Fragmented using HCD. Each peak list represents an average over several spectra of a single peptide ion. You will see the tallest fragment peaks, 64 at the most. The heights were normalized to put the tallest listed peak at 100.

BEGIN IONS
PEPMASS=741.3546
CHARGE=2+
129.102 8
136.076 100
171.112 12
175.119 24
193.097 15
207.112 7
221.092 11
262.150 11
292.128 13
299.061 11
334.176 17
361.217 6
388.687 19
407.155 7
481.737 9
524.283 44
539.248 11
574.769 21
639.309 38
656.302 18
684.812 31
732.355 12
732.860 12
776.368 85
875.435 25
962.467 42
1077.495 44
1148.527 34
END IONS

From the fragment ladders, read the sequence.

For the precursor at m/z 741.3546 in charge state 2+, the neutral mass is 1480.695 Da.

y ions, from the C-terminus, starting at water plus a proton (19.018):
y1 175.119: +156.101 = R
y2 262.150: +87.031 = S
y3 361.217: +99.067 = V
y4 524.283: +163.066 = Y
y5 639.309: +115.026 = D
y6 776.368: +137.059 = H
y7 875.435: +99.067 = V
y8 962.467: +87.032 = S
y9 1077.495: +115.028 = D
y10 1148.527: +71.032 = A
Remainder from the last y ion to MH+: 333.17 = unidentified residues

From the N-terminus, the b series, with one proton (1.007) as its origin:
b2 171.112: +170.105 = a gap that may be A + V, or G + L/I (this step gives no order)
b3 334.176: +163.064 = Y

These singly charged ions give only part of the sequence: [170.105 Da]YADSVHDYVSR.

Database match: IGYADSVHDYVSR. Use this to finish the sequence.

IG accounts for the 170.105 gap (calc. 170.106).
Total: 1480.695 Da calculated, 1480.695 Da from the precursor.

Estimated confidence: high
Assignments:
m/z 136.08: imm(Y)
m/z 171.11: b2
m/z 175.12: y1
m/z 193.10: internal GY-28
m/z 221.09: internal GY
m/z 262.15: y2
m/z 292.13: internal GYA
m/z 334.18: b3
m/z 361.22: y3
m/z 388.69: y6^2
m/z 407.16: internal GYAD
m/z 481.74: y8^2
m/z 524.28: y4
m/z 539.25: y9^2
m/z 574.77: y10^2
m/z 639.31: y5
m/z 656.30: y11^2
m/z 684.81: y12^2
m/z 732.36: p-18^2
m/z 732.86: p-18^2 iso1
m/z 776.37: y6
m/z 875.44: y7
m/z 962.47: y8
m/z 1077.50: y9
m/z 1148.53: y10